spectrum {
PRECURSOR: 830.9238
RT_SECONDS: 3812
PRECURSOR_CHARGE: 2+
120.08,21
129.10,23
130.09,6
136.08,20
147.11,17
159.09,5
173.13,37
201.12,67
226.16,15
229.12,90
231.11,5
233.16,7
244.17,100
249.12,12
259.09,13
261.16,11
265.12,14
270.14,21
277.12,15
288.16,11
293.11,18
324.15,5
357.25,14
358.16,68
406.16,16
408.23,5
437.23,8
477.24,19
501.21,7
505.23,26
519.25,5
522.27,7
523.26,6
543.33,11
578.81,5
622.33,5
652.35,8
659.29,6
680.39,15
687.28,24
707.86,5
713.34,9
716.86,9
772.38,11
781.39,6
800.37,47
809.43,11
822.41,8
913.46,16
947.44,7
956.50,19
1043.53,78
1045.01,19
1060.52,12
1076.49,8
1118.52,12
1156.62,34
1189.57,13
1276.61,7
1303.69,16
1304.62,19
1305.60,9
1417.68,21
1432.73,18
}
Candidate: VEEFISFEHWLPK [99%]
Modified residues: none | Molecular formula: C81H113N17O21 | Theoretical neutral mass: 1659.8297 Da | Precursor mass error: +2.0 ppm | Bonds covered: 12 of 12 | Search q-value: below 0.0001 | Observed mass: 1659.833 Da | Stretches of unproven order: none
Marked peaks:
* 120.08 = immonium F
* 129.10 = y1-H2O
* 130.09 = y1-NH3
* 147.11 = y1
* 159.09 = immonium W
* 201.12 = a2
* 226.16 = y2-H2O
* 229.12 = b2
* 233.16 = internal-FI-CO
* 244.17 = y2
* 249.12 = internal-EF-CO
* 259.09 = internal-EE
* 261.16 = internal-FI
* 277.12 = internal-EF
* 324.15 = internal-HW
* 357.25 = y3
* 358.16 = b3
* 406.16 = internal-EEF
* 437.23 = internal-HWL
* 477.24 = a4
* 501.21 = internal-SFEH
* 505.23 = b4
* 519.25 = internal-EEFI
* 522.27 = y8++
* 543.33 = y4
* 578.81 = y9++
* 652.35 = y10++
* 680.39 = y5
* 707.86 = y11-H2O++
* 716.86 = y11++
* 772.38 = y12-H2O++
* 781.39 = y12++
* 809.43 = y6
* 822.41 = precursor-NH3++
* 956.50 = y7
* 1043.53 = y8
* 1118.52 = b9
* 1156.62 = y9
* 1303.69 = y10
* 1417.68 = b11
* 1432.73 = y11

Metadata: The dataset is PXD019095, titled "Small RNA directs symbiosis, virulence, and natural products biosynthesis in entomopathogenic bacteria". This one is from Photorhabdus laumondii. The digest was prepared with trypsin. Instrument of acquisition: Q Exactive.